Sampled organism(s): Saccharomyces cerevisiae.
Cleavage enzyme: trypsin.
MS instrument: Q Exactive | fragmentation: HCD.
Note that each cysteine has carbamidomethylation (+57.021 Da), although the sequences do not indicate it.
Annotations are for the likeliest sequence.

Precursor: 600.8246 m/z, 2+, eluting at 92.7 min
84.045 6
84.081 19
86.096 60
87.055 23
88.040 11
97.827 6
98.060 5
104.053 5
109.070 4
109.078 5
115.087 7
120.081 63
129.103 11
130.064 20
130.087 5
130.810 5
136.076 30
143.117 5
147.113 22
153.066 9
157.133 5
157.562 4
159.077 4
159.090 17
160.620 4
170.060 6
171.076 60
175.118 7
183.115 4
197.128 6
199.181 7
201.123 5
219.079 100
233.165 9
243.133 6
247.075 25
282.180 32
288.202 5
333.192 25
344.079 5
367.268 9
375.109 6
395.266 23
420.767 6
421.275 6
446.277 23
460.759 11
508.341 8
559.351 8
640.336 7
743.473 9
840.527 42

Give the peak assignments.
  147.113 y1 +K
  333.192 y2 +W
  446.277 y3 +I
  559.351 y4 +I
  743.473 y6 +AL
  840.527 y7 +P
  420.767 y7²⁺
  247.075 b2 +DM
  129.103 y1-H2O
  130.087 y1-NH3
  88.040 a1
  219.079 a2
  282.180 internal-PAL
  395.266 internal-PALI
  84.081 immonium K-NH3
  86.096 immonium L/I
  87.055 immonium N
  104.053 immonium M
  159.090 immonium W

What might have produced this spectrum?
DMNPALIIWK
Confidence: 99%
Alternatives: none found